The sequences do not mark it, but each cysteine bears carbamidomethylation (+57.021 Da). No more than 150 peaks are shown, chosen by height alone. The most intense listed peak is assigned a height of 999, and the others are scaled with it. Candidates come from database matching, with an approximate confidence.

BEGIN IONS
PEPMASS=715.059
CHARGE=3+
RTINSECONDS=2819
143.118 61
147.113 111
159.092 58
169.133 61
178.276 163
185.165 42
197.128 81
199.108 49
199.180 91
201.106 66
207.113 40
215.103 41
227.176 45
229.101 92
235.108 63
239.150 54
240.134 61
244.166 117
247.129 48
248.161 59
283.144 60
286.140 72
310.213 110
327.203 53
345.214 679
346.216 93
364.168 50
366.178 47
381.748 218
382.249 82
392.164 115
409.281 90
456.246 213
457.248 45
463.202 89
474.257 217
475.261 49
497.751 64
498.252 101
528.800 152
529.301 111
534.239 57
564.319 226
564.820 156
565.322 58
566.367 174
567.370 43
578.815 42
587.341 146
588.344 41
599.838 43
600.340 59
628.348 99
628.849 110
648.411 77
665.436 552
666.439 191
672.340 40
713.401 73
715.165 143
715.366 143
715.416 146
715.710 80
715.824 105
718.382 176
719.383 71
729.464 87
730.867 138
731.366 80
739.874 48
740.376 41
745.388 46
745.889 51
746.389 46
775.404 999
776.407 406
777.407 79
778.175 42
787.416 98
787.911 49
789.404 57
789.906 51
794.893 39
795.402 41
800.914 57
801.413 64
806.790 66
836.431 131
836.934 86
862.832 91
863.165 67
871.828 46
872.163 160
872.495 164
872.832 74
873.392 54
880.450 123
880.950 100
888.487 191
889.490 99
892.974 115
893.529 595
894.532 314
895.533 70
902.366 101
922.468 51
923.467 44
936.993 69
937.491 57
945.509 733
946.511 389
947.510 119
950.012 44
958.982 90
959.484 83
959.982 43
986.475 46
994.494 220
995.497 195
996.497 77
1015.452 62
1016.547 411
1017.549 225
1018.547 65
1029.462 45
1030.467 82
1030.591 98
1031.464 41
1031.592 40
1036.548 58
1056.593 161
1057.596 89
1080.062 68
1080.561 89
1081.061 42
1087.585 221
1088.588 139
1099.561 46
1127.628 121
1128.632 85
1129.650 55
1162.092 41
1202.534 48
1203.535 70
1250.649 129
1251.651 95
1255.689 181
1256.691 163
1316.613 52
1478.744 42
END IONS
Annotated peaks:
147.11	y1
169.13	PV-28 internal
197.13	PV internal
199.11	PT internal
201.11	PM-28 internal
207.11	YA-28 internal
229.10	PM internal
235.11	YA internal
239.15	b2-18
240.13	b2-17
248.16	y2
310.21	PVI internal
327.20	y3-18
345.21	y3
346.22	y3 M+1
381.75	b7^2
382.25	b7^2 M+1
392.16	PMY internal
409.28	PVIV internal
456.25	y4-18
457.25	y4-18 M+1
463.20	PMYA internal
474.26	y4
475.26	y4 M+1
528.80	b9^2
529.30	b9^2 M+1
534.24	PMYAA internal
564.32	b10^2
564.82	b10^2 M+1
565.32	b10^2 M+2
566.37	b5
567.37	b5 M+1
587.34	y5
588.34	y5 M+1
599.84	b11^2
600.34	b11^2 M+1
628.35	b12^2
628.85	b12^2 M+1
648.41	b6-17
665.44	b6
666.44	b6 M+1
713.40	b14^2
718.38	y6
719.38	y6 M+1
730.87	y14-18^2
731.37	y14-18^2 M+1
739.87	y14^2
740.38	y14^2 M+1
775.40	y7
776.41	y7 M+1
777.41	y7 M+2
789.40	y15^2
789.91	y15^2 M+1
888.49	y8
889.49	y8 M+1
893.53	b8
894.53	b8 M+1
895.53	b8 M+2
945.51	y9
946.51	y9 M+1
947.51	y9 M+2
1016.55	y10
1017.55	y10 M+1
1018.55	y10 M+2
1056.59	b9
1057.60	b9 M+1
1087.59	y11
1088.59	y11 M+1
1127.63	b10
1128.63	b10 M+1
1250.65	y12
1251.65	y12 M+1
1255.69	b12
1256.69	b12 M+1
1478.74	y14
ID: KQPVIVPMYAAGLGMLEPTK - very high, 99%
Elemental formula: C98H163N23O26S2 | Calculated mass: 2142.1581 Da | Matched intensity: 68% | Bonds covered: 15 of 19 | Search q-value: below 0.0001 | Neutral mass: 2142.155 Da | Residues the ladder does not order: K1-I5

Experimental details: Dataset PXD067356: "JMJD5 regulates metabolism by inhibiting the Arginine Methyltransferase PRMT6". Organisms in this study: Homo sapiens and Mus musculus. Digest: trypsin. The fragmentation method was HCD, and the measurements were made on Orbitrap Fusion Lumos.